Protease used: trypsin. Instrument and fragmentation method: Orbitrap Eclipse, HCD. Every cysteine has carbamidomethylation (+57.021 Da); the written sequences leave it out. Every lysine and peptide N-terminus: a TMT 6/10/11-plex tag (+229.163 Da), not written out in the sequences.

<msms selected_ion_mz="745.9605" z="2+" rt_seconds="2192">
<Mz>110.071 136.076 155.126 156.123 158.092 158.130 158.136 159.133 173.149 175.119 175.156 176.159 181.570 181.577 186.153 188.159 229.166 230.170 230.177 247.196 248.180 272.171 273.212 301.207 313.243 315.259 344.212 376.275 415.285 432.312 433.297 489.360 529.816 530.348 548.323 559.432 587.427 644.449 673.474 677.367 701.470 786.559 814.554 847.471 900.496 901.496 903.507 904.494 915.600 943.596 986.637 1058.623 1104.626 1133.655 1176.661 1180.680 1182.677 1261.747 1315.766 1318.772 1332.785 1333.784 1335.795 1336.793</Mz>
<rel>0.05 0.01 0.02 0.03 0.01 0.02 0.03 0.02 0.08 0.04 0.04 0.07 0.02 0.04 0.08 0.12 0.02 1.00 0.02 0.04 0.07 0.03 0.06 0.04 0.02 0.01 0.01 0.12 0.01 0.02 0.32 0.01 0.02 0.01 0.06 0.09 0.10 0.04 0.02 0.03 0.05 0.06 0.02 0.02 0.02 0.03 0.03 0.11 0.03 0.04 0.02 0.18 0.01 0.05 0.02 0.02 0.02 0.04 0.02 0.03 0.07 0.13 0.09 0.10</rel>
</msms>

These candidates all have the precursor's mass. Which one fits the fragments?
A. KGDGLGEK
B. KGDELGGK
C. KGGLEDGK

KGGLEDGK, candidate C. Matches (b and y ions) = 5 for A, 8 for B and 13 for C.

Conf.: 0.99
Ions assigned: 230.170 (cleaved tag); 376.275 (y1); 415.285 (y2-H2O); 433.297 (y2); 529.816 (b6++); 548.323 (y3); 559.432 (a1); 587.427 (b1); 644.449 (b2); 673.474 (a3); 677.367 (y4); 701.470 (b3); 786.559 (a4); 814.554 (b4); 847.471 (y6); 904.494 (y7); 915.600 (a5); 943.596 (b5); 1058.623 (b6)